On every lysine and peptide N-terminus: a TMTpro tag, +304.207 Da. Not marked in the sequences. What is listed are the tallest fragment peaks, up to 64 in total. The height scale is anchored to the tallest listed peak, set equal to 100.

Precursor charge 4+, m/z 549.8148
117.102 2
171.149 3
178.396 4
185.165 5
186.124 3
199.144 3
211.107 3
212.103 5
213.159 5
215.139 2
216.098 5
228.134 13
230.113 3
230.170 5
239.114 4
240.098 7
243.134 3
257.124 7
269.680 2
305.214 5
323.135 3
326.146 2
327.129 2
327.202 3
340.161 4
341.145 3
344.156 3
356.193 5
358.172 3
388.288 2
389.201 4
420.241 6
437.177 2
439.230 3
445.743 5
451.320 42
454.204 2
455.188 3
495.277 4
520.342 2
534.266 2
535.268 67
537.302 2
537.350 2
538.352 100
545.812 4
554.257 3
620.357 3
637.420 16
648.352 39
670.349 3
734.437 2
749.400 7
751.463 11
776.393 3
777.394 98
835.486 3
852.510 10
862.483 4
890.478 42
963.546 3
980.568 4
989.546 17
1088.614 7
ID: DDIELVVQQTNVSK
Confidence: almost certain
Modified residues: only the fixed ones
Monoisotopic mass: 2195.2295 Da
Explained intensity: 88%
Backbone bonds with an ion: 13 of 13
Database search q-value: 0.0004
From protein: Nascent polypeptide-associated complex subunit alpha (EGD2, P38879)
Measured neutral mass: 2195.230 Da
Residues whose order the peaks leave open: none
Matched peaks:
117.102 2 "?"
171.149 3 "int(VV-CO)"
178.396 4 "?"
185.165 5 "int(LV-CO)"
186.124 3 "?"
199.144 3 "int(VV)"
211.107 3 "?"
212.103 5 "int(QT-H2O)"
213.159 5 "int(LV)"
215.139 2 "int(IE-CO)"
216.098 5 "int(TN)"
228.134 13 "int(VQ)"
230.113 3 "int(QT)"
230.170 5 "?"
239.114 4 "?"
240.098 7 "?"
243.134 3 "int(IE)"
257.124 7 "int(QQ)"
269.680 2 "y2^2+"
305.214 5 "intact tag"
323.135 3 "?"
326.146 2 "int(QTN-H2O)"
327.129 2 "?"
327.202 3 "int(VVQ)"
340.161 4 "int(QQT-H2O)"
341.145 3 "?"
344.156 3 "int(QTN)"
356.193 5 "int(VQQ)"
358.172 3 "int(QQT)"
388.288 2 "?"
389.201 4 "?"
420.241 6 "b1"
437.177 2 "?"
439.230 3 "?"
445.743 5 "?"
451.320 42 "y1"
454.204 2 "?"
455.188 3 "?"
495.277 4 "?"
520.342 2 "y2-H2O"
534.266 2 "?"
535.268 67 "b2"
537.302 2 "?"
537.350 2 "?"
538.352 100 "y2"
545.812 4 "y7-H2O^2+"
554.257 3 "?"
620.357 3 "a3"
637.420 16 "y3"
648.352 39 "b3"
670.349 3 "?"
734.437 2 "y4-NH3"
749.400 7 "a4"
751.463 11 "y4"
776.393 3 "?"
777.394 98 "b4"
835.486 3 "y5-NH3"
852.510 10 "y5"
862.483 4 "a5"
890.478 42 "b5"
963.546 3 "y6-NH3"
980.568 4 "y6"
989.546 17 "b6"
1088.614 7 "b7"

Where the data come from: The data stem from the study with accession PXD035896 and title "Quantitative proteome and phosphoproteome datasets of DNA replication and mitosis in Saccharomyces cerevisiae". The biological source of the sample is Saccharomyces cerevisiae. The study profiles proteome and phosphoproteome changes during S-phase progression and mitotic arrest in budding yeast. Triplicate cultures were synchronized in G1 with alpha factor and released into fresh medium (harvested at 30 and 40 min, early and late S-phase) or into nocodazole (harvested at 90 min, mitotic arrest). Samples were multiplexed with TMT isobaric tags. Recorded for this sample: strain: W303; material: cells; genotype: wild type; medium: YEPD (yeast extract, peptone, glucose); method: TMT isobaric labelling. The proteins underwent trypsin digestion. Fragmentation method: HCD.